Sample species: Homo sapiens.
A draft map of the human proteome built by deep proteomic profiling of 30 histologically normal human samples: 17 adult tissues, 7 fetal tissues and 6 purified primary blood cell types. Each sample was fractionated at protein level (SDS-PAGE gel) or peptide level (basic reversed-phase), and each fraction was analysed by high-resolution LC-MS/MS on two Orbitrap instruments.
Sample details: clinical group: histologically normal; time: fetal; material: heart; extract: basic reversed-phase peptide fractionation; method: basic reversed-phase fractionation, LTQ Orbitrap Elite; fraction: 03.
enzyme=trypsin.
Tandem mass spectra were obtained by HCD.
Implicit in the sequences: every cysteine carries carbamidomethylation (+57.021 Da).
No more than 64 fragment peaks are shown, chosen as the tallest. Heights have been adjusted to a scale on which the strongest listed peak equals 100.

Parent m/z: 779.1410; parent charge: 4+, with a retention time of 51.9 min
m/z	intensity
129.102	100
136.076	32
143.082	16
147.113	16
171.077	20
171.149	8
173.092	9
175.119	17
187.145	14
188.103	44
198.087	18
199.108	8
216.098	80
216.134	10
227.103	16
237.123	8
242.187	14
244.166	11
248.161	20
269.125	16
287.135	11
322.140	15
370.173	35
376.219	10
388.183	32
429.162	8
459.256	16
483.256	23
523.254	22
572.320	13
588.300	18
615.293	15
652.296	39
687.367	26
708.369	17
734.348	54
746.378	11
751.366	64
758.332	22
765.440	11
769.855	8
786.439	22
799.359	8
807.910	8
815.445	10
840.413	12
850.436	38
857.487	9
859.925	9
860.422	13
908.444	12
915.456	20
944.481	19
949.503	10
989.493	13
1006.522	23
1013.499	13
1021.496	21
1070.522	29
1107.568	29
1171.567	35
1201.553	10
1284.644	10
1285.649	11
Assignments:
ion	m/z
y1 +K	147.113
y2 +T	248.161
y3 +Q	376.219
y4 +M(+15.99)	523.254
y5 +E	652.296
y6 +V	751.366
y7 +V	850.436
y8 +Y	1013.499
y9 +G	1070.522
y10 +T	1171.567
y11 +I	1284.644
y17^2+	908.444
y19^2+ +PE	1021.496
b2 +NT	216.098
b3 +A	287.135
b4 +T	388.183
b7 +IKW	815.445
b8 +E	944.481
b17^2+	915.456
y1-H2O	129.102
y4-CH4SO	459.256
y5-CH4SO	588.300
y6-CH4SO	687.367
y7-CH4SO	786.439
y8-CH4SO	949.503
y9-CH4SO	1006.522
y10-CH4SO	1107.568
y19-CH4SO^2+	989.493
b2-H2O	198.087
b3-H2O	269.125
b4-H2O	370.173
b5-H2O	483.256
a2	188.103
int TA	173.092
int PE-CO	199.108
int SK	216.134
int PE	227.103
int IK	242.187
int TGY	322.140
int PESD	429.162
int KWEK	572.320
Imm-Y	136.076
y11 isotope	1285.649
Interpretation: NTATIKWEKPESDGGSKITGYVVEM(+15.99)QTK 99%
Modifications: oxidation on M25
Error: -1.2 ppm
Bonds covered: 18 of 27
Species: Homo sapiens
Measured neutral mass: 3112.535 Da
Residues whose order the peaks leave open: N1-T2, I5-W7, P10-E11, S12-K17